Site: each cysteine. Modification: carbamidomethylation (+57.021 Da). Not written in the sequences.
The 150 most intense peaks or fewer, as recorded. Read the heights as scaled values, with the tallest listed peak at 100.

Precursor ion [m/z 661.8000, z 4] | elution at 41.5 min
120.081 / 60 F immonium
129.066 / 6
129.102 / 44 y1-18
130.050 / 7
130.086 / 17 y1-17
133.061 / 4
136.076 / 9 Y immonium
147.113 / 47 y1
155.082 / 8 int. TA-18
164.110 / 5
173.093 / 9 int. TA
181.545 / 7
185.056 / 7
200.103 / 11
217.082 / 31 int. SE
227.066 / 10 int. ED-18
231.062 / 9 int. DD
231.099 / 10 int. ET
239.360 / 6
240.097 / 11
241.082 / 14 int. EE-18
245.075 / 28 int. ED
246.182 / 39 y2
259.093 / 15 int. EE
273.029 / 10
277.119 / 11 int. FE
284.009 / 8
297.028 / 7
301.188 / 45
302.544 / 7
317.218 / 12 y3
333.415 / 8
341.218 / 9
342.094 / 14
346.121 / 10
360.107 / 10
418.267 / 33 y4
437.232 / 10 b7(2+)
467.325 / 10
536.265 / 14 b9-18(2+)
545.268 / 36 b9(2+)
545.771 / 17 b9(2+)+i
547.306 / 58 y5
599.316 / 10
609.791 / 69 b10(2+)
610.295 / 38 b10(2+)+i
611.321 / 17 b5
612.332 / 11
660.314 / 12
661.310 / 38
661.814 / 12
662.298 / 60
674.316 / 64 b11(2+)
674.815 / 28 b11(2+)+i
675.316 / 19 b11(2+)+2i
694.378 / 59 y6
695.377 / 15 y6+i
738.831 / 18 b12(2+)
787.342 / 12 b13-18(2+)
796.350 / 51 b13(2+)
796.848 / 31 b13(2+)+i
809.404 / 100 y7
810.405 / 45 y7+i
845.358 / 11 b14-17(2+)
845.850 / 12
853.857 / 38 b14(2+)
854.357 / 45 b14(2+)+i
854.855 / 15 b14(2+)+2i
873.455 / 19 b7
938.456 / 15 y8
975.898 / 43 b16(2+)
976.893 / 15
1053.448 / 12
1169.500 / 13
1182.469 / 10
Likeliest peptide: KNRPDYVSEEEEDDEDFETAVK, probability 0.90
Mods: none
Chemical formula: C111H166N28O47
Theoretical neutral mass: 2643.1460 Da
Source protein: E3 SUMO-protein ligase RanBP2 (RANBP2, P49792)
Stretches of unproven order: K1-D5, Y6-V7, S8-E9

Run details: Organism of origin: Homo sapiens. Precursor fragmentation: HCD.